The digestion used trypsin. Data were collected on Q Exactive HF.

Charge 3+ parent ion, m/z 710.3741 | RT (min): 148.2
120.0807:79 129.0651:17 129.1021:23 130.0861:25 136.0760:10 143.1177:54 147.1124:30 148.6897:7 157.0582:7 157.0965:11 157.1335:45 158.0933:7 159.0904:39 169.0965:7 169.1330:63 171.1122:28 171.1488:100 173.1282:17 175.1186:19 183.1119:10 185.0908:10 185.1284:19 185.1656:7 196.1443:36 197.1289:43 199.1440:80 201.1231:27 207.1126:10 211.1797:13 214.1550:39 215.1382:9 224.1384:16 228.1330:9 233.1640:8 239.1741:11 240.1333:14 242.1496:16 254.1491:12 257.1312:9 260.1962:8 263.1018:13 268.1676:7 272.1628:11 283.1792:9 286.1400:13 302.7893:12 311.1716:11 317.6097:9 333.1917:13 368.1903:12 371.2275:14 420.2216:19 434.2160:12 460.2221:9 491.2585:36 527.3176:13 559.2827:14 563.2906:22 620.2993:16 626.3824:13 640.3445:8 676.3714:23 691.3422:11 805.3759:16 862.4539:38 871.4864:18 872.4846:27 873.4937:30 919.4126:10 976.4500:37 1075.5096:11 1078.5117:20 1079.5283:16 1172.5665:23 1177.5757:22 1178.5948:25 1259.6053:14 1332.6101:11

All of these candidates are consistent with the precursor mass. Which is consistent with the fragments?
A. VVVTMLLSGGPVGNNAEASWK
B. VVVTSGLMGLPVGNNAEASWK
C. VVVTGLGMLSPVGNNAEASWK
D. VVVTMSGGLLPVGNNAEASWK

Candidate C: VVVTGLGMLSPVGNNAEASWK. Per candidate, the matched b and y ions number 13 for A, 13 for B, 15 for C and 13 for D.

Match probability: 99%
Fragment annotation: 171.1488 is a(2), 199.1440 is b(2), 159.0904 is Imm-W, 976.4500 is y(9), 491.2585 is y(4), 147.1124 is y(1), 130.0861 is y(1)-NH3, 1172.5665 is y(11), 129.1021 is y(1)-H2O, 420.2216 is y(3), 805.3759 is y(7), 620.2993 is y(5), 371.2275 is int(VTGL), 1259.6053 is y(12), 626.3824 is b(7), 333.1917 is y(2), 254.1491 is int(PVG), 368.1903 is int(PVGN), 691.3422 is y(6), 1075.5096 is y(10), 919.4126 is y(8), 228.1330 is int(GLG), 460.2221 is y(8) 2+